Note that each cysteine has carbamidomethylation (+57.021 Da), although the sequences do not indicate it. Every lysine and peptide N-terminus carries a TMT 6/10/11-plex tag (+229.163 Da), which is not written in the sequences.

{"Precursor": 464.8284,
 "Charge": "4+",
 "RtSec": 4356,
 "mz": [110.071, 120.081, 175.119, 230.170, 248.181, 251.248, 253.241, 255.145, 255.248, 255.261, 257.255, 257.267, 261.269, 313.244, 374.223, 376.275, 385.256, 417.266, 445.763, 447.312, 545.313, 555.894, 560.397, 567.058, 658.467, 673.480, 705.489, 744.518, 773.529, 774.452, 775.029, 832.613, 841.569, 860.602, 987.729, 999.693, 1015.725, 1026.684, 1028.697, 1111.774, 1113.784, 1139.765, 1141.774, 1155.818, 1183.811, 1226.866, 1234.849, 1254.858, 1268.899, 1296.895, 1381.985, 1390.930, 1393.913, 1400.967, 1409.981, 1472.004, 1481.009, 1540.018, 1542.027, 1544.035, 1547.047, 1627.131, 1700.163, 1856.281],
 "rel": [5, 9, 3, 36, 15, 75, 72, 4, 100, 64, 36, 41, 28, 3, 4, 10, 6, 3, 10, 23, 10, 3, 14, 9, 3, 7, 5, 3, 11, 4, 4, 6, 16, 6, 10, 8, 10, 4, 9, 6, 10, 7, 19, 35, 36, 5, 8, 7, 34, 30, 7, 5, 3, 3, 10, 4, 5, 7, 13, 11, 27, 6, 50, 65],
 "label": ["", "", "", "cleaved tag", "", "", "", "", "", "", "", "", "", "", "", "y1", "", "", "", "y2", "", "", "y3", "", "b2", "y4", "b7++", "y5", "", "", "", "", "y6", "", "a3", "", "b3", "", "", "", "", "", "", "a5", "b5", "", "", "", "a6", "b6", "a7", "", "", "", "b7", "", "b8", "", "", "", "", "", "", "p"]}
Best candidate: AKKPALIAK (near certain)
Mods: only the fixed ones
Chemical formula: C76[13C]16H162N16[15N]4O18
Cleavages seen: 7 of 8
Protein: Elongation factor 1-beta (A0A3Q2EGB0)
Taxon: Cyprinodon variegatus
Observed mass: 1855.284 Da
Residues the ladder does not order: A1-K2

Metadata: The sample material stems from Cyprinodon variegatus. Sample conditions: run type: fraction series; material: liver; sex: male; TMT mix: 5 ethinyl estradiol 100 ng/L pools and 5 solvent control (DMSO) pools; time: 7 days exposure. The protein sample was treated with trypsin for digestion. Acquisition instrument: LTQ Orbitrap Elite.